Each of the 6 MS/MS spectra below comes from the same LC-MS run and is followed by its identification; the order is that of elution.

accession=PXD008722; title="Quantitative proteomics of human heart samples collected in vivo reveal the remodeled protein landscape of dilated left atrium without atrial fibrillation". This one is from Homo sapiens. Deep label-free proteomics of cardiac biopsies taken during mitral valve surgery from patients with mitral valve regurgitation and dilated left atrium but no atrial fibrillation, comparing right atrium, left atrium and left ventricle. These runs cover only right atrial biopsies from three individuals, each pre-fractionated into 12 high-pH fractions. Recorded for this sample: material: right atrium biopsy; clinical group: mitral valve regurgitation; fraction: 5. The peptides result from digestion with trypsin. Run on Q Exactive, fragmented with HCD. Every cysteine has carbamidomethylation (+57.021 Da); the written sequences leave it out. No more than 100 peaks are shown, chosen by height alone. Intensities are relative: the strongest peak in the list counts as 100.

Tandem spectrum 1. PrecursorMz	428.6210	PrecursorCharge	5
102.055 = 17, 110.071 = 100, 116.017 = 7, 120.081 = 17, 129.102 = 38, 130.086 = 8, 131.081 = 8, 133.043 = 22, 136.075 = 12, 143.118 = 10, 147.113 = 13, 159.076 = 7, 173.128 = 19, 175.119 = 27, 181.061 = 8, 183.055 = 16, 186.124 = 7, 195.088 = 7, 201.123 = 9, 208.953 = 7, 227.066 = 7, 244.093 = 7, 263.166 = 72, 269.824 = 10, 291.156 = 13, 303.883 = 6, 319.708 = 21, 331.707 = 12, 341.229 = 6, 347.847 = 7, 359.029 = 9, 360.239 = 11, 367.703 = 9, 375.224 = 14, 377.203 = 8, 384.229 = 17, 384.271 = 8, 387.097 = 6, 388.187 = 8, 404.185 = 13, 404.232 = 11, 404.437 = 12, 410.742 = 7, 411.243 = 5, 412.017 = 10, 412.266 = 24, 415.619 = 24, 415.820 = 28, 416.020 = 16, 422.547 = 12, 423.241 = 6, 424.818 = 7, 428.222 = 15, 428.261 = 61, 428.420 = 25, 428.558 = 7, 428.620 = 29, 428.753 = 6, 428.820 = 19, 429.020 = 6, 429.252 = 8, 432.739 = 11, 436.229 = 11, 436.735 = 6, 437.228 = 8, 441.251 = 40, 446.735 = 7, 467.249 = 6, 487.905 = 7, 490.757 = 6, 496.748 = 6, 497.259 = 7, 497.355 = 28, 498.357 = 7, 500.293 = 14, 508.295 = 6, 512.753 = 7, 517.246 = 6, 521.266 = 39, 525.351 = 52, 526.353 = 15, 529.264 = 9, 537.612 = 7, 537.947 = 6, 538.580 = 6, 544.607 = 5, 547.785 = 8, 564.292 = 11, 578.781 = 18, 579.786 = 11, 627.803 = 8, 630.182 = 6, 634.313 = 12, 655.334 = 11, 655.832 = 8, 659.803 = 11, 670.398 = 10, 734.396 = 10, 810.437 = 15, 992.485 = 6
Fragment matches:
- 175.119: y1
- 360.239: y3
- 564.292: y5
- 734.396: y7
- 367.703: y7++
- 436.229: y8++
- 291.156: y8+++
- 529.264: y10++
- 659.803: y12++
- 538.580: y15+++
- 341.229: b3
- 412.266: b4
- 525.351: b5
- 331.707: b6++
- 410.742: b8++
- 490.757: b9++
- 634.313: b12++
- 487.905: b14+++
- 544.607: b16+++
- 500.293: y5-CH4SO
- 670.398: y7-CH4SO
- 404.232: y8-CH4SO++
- 627.803: y12-CH4SO++
- 384.271: a4
- 497.355: a5
- 415.619: precursor-CH4SO^5
- 424.818: precursor-H2O^5
- 428.420: precursor^5
- 102.055: immonium E
- 110.071: immonium H
- 133.043: immonium C(cam)
- 411.243: b8++ isotope
- 415.820: precursor-CH4SO^5 isotope
- 416.020: precursor-CH4SO^5 2nd isotope
- 428.620: precursor^5 isotope
- 428.820: precursor^5 2nd isotope
- 429.020: precursor^5 3rd isotope
- 436.735: y8++ isotope
- 498.357: a5 isotope
- 526.353: b5 isotope
Rank 1: RALALHGTCTGEHGIGM[Oxidation]GKR at M+1, probability 99%

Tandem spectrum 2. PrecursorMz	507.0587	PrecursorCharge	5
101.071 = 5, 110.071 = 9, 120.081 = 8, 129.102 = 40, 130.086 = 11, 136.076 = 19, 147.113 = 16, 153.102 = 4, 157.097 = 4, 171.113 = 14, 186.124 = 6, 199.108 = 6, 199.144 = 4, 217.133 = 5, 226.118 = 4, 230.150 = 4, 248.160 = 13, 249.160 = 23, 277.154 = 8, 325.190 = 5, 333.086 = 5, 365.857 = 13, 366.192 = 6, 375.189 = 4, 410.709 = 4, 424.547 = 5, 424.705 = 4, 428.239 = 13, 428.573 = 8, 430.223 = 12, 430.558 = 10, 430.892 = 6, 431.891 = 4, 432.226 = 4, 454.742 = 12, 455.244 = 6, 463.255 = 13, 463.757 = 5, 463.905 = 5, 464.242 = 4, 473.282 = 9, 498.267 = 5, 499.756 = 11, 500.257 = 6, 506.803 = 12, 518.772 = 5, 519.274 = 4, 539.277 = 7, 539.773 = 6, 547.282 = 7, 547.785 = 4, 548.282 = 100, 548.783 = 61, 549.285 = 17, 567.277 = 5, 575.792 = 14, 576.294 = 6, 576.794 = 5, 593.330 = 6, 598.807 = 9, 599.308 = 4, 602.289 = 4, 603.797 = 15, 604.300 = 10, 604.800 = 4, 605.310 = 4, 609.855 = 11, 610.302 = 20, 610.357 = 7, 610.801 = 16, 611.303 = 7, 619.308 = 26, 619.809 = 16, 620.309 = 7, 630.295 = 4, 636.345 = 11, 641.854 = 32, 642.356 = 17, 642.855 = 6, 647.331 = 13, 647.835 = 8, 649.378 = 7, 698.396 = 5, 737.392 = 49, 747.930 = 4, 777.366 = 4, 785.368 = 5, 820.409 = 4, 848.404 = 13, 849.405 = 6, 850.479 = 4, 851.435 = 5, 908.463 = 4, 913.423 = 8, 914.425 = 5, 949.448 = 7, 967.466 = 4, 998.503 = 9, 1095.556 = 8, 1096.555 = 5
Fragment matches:
- 147.113: y1
- 248.160: y2
- 851.435: y7
- 998.503: y8
- 499.756: y8++
- 1095.556: y9
- 548.282: y9++
- 365.857: y9+++
- 598.807: y10++
- 647.331: y11++
- 649.378: b6
- 325.190: b6++
- 217.133: b6+++
- 454.742: b8++
- 518.772: b9++
- 547.282: b10++
- 575.792: b11++
- 619.308: b12++
- 129.102: y1-H2O
- 130.086: y1-NH3
- 230.150: y2-H2O
- 539.277: y9-H2O++
- 226.118: b2-NH3
- 567.277: b11-NH3++
- 610.302: b12-H2O++
- 967.466: b18-NH3++
- 171.113: int. LG
- 199.108: int. PT
- 630.295: int. PFDRN
- 777.366: int. PFDRNF
- 101.071: immonium Q
- 110.071: immonium H
- 120.081: immonium F
- 366.192: y9+++ isotope
- 455.244: b8++ isotope
- 500.257: y8++ isotope
- 519.274: b9++ isotope
- 547.785: b10++ isotope
- 548.783: y9++ isotope
- 549.285: y9++ 2nd isotope
- 576.294: b11++ isotope
- 576.794: b11++ 2nd isotope
- 599.308: y10++ isotope
- 610.801: b12-H2O++ isotope
- 611.303: b12-H2O++ 2nd isotope
- 619.809: b12++ isotope
- 620.309: b12++ 2nd isotope
- 647.835: y11++ isotope
- 1096.555: y9 isotope
Rank 1: KNVLGHMQQGGSPTPFDRNFATK at M+1, probability 99%

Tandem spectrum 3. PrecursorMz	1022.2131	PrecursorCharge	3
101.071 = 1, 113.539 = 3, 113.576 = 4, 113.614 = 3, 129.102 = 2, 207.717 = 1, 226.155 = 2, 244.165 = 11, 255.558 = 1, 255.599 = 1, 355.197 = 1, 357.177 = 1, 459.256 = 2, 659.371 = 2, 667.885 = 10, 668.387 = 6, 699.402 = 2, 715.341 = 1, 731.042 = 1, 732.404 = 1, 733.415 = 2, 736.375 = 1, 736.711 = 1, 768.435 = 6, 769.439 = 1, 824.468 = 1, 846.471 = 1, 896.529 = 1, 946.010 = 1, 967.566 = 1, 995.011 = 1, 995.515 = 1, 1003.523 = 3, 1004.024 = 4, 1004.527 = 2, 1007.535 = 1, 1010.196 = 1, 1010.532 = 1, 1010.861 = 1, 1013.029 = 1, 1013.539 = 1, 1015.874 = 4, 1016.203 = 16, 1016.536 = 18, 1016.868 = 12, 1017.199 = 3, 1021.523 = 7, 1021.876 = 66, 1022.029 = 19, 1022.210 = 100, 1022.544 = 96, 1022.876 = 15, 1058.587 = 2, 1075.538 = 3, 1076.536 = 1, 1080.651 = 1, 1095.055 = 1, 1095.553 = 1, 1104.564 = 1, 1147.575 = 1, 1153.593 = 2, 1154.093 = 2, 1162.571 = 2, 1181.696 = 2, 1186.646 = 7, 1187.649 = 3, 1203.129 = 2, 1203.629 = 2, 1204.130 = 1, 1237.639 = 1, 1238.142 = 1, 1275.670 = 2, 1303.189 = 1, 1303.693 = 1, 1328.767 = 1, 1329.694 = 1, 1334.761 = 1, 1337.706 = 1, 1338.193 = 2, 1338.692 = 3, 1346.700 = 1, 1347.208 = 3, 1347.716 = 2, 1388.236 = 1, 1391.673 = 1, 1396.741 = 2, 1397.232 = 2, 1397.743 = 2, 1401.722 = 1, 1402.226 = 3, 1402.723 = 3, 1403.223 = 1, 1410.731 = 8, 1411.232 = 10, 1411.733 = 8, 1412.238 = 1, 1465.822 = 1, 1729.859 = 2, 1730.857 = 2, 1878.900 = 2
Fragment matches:
- 244.165: y2
- 459.256: y4
- 659.371: y6
- 1058.587: y10
- 1729.859: y16
- 1347.208: y24++
- 1334.761: b11
- 667.885: b11++
- 732.404: b12++
- 824.468: b14++
- 946.010: b16++
- 1003.523: b17++
- 1153.593: b20++
- 1203.129: b21++
- 1303.189: b23++
- 1346.700: b24++
- 1410.731: b25++
- 129.102: y1-H2O
- 226.155: y2-H2O
- 355.197: y3-NH3
- 995.011: b17-NH3++
- 1095.055: b19-H2O++
- 1237.639: b22-H2O++
- 1337.706: b24-H2O++
- 1401.722: b25-H2O++
- 1402.226: b25-NH3++
- 101.071: a1
- 1015.874: precursor-H2O+++
- 1016.203: precursor-NH3+++
- 1021.876: precursor+++
- 357.177: int. INE
- 668.387: b11++ isotope
- 995.515: b17-NH3++ isotope
- 1004.024: b17++ isotope
- 1004.527: b17++ 2nd isotope
- 1016.536: precursor-NH3+++ isotope
- 1016.868: precursor-NH3+++ 2nd isotope
- 1017.199: precursor-NH3+++ 3rd isotope
- 1022.210: precursor+++ isotope
- 1022.544: precursor+++ 2nd isotope
- 1022.876: precursor+++ 3rd isotope
- 1095.553: b19-H2O++ isotope
- 1154.093: b20++ isotope
- 1203.629: b21++ isotope
- 1204.130: b21++ 2nd isotope
- 1238.142: b22-H2O++ isotope
- 1303.693: b23++ isotope
- 1347.716: y24++ isotope
- 1402.723: b25-NH3++ isotope
- 1403.223: b25-NH3++ 2nd isotope
- 1411.232: b25++ isotope
- 1411.733: b25++ 2nd isotope
- 1412.238: b25++ 3rd isotope
- 1730.857: y16 isotope
Rank 1: QKNRPNRLIVDEAINEDNSVVSLSQPK at M+1, probability 99%

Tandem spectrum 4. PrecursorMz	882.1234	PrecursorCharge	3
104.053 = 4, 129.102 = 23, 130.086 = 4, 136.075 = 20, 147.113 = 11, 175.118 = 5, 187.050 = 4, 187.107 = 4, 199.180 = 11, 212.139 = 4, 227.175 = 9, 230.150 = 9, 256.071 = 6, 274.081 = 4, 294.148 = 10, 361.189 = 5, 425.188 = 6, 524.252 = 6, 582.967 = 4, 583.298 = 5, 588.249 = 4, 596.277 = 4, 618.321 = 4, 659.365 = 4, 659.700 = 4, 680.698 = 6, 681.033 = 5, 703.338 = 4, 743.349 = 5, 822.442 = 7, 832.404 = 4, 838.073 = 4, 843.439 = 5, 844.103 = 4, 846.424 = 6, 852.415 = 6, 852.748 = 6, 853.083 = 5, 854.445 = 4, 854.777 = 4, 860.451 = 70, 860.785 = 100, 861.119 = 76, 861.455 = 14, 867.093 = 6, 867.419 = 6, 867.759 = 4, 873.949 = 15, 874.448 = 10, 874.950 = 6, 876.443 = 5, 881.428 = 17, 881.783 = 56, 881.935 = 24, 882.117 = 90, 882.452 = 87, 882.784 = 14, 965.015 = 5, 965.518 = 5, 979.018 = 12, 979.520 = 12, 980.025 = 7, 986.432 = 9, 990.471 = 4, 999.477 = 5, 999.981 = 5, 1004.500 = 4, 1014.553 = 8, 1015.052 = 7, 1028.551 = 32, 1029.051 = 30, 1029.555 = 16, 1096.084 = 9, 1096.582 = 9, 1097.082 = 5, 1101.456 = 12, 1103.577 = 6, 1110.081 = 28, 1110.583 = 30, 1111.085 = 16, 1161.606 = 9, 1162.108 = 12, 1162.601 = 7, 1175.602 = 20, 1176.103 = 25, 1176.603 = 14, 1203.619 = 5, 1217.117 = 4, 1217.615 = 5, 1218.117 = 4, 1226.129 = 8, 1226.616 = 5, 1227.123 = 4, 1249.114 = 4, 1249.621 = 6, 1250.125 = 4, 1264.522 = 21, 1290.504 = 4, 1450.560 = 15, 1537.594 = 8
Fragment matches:
- 147.113: y1
- 294.148: y2
- 425.188: y3
- 588.249: y4
- 843.439: y21+++
- 873.949: b15++
- 979.018: b17++
- 1028.551: b18++
- 1110.081: b19++
- 1175.602: b20++
- 1249.114: b21++
- 129.102: y1-H2O
- 130.086: y1-NH3
- 230.150: y2-CH4SO
- 361.189: y3-CH4SO
- 524.252: y4-CH4SO
- 187.107: a2
- 860.451: precursor-CH4SO+++
- 881.783: precursor+++
- 104.053: immonium M
- 136.075: immonium Y
- 860.785: precursor-CH4SO+++ isotope
- 861.119: precursor-CH4SO+++ 2nd isotope
- 861.455: precursor-CH4SO+++ 3rd isotope
- 874.448: b15++ isotope
- 874.950: b15++ 2nd isotope
- 882.117: precursor+++ isotope
- 882.452: precursor+++ 2nd isotope
- 882.784: precursor+++ 3rd isotope
- 979.520: b17++ isotope
- 980.025: b17++ 2nd isotope
- 1029.051: b18++ isotope
- 1029.555: b18++ 2nd isotope
- 1110.583: b19++ isotope
- 1111.085: b19++ 2nd isotope
- 1176.103: b20++ isotope
- 1176.603: b20++ 2nd isotope
- 1249.621: b21++ isotope
- 1250.125: b21++ 2nd isotope
Rank 1: DVYPEPPRRTPVQPNPIVYMM[Oxidation]K at M+1, probability 90%

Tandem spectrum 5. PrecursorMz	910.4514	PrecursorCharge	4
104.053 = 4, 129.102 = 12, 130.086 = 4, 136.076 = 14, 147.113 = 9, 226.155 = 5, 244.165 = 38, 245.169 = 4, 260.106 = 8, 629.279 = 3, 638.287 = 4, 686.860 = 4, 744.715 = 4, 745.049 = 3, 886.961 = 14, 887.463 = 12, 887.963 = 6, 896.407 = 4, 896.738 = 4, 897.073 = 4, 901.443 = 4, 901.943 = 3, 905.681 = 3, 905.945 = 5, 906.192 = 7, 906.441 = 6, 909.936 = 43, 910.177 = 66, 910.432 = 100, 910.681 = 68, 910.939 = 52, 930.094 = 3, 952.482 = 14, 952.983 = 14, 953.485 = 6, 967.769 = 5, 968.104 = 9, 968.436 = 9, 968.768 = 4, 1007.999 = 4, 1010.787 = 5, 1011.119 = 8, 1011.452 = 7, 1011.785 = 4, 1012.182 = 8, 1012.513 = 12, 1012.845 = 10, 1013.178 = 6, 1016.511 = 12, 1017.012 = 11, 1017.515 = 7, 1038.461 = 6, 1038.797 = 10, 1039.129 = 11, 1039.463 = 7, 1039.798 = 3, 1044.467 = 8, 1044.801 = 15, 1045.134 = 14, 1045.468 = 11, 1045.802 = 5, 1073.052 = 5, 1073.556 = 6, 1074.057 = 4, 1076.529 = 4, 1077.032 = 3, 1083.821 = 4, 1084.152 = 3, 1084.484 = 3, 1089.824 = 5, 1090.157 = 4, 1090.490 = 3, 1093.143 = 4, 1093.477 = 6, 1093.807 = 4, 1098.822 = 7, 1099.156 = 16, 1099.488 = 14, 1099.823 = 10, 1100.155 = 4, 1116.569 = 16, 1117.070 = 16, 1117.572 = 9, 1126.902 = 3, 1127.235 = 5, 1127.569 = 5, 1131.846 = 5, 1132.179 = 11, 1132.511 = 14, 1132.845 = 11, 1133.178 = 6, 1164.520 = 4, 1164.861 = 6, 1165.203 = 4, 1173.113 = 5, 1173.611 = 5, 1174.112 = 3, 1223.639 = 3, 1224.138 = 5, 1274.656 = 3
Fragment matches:
- 686.860: y14++
- 886.961: y18++
- 952.482: y19++
- 1016.511: y20++
- 1073.052: y21++
- 1116.569: y22++
- 744.715: y22+++
- 1173.113: y23++
- 1223.639: y24++
- 1012.182: y29+++
- 1126.902: y32+++
- 260.106: b2
- 1007.999: y20-NH3++
- 638.287: b11-H2O++
- 905.945: precursor-NH3++++
- 104.053: immonium M
- 745.049: y22+++ isotope
- 887.463: y18++ isotope
- 887.963: y18++ 2nd isotope
- 906.192: precursor-NH3++++ isotope
- 906.441: precursor-NH3++++ 2nd isotope
- 952.983: y19++ isotope
- 953.485: y19++ 2nd isotope
- 1012.513: y29+++ isotope
- 1012.845: y29+++ 2nd isotope
- 1013.178: y29+++ 3rd isotope
- 1017.012: y20++ isotope
- 1017.515: y20++ 2nd isotope
- 1073.556: y21++ isotope
- 1074.057: y21++ 2nd isotope
- 1117.070: y22++ isotope
- 1117.572: y22++ 2nd isotope
- 1127.235: y32+++ isotope
- 1127.569: y32+++ 2nd isotope
- 1173.611: y23++ isotope
- 1174.112: y23++ 2nd isotope
- 1224.138: y24++ isotope
Rank 1: MQTDKPFDQTTISLQMGTNKGASQAGMLAPGTRR at M+1, probability 98%

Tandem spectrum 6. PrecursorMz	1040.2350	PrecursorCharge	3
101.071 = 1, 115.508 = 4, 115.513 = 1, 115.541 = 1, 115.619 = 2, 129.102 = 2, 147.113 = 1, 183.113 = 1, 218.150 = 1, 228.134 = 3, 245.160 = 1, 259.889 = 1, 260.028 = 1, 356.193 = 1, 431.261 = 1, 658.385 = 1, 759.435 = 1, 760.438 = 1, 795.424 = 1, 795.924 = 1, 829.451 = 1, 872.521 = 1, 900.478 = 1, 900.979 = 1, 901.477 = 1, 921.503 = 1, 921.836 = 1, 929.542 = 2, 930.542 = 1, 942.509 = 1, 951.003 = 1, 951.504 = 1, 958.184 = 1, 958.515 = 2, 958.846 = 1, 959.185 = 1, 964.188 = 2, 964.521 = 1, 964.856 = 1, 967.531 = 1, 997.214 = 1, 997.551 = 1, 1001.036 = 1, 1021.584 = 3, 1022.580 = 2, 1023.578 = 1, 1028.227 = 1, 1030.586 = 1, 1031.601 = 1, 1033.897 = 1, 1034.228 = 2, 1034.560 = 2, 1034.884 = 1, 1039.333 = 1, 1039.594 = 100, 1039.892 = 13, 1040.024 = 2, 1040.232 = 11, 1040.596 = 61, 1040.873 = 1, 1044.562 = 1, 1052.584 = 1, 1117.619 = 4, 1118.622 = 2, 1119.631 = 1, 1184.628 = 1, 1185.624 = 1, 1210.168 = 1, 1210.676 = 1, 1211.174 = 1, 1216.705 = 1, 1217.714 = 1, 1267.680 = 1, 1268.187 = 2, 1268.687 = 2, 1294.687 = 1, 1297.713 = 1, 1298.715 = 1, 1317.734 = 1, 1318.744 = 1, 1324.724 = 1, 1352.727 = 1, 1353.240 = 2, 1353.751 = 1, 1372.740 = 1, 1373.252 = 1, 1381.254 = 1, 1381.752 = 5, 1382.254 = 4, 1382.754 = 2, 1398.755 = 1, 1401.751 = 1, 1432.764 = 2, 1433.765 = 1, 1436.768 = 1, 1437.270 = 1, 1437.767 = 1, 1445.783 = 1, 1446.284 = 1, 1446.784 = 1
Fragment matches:
- 147.113: y1
- 218.150: y2
- 431.261: y4
- 658.385: y7
- 759.435: y8
- 872.521: y9
- 929.542: y10
- 1030.586: y11
- 1117.619: y12
- 1317.734: y14
- 1432.764: y15
- 1210.168: y25++
- 1267.680: y26++
- 1352.727: y28++
- 1381.254: y29++
- 228.134: b3
- 356.193: b4
- 1184.628: b13
- 1297.713: b14
- 1398.755: b15
- 900.478: b19++
- 951.003: b20++
- 129.102: y1-H2O
- 1372.740: y29-NH3++
- 1436.768: y30-NH3++
- 101.071: a2
- 1033.897: precursor-NH3+++
- 760.438: y8 isotope
- 900.979: b19++ isotope
- 901.477: b19++ 2nd isotope
- 930.542: y10 isotope
- 951.504: b20++ isotope
- 1034.228: precursor-NH3+++ isotope
- 1034.560: precursor-NH3+++ 2nd isotope
- 1118.622: y12 isotope
- 1119.631: y12 2nd isotope
- 1185.624: b13 isotope
- 1210.676: y25++ isotope
- 1211.174: y25++ 2nd isotope
- 1268.187: y26++ isotope
- 1268.687: y26++ 2nd isotope
- 1298.715: b14 isotope
- 1318.744: y14 isotope
- 1353.240: y28++ isotope
- 1353.751: y28++ 2nd isotope
- 1373.252: y29-NH3++ isotope
- 1381.752: y29++ isotope
- 1382.254: y29++ 2nd isotope
- 1382.754: y29++ 3rd isotope
- 1433.765: y15 isotope
- 1437.270: y30-NH3++ isotope
- 1437.767: y30-NH3++ 2nd isotope
Rank 1: GAVQGGLDTSKAVLTGTKDTVSTGLTGAVNVAK at M+2, probability 99%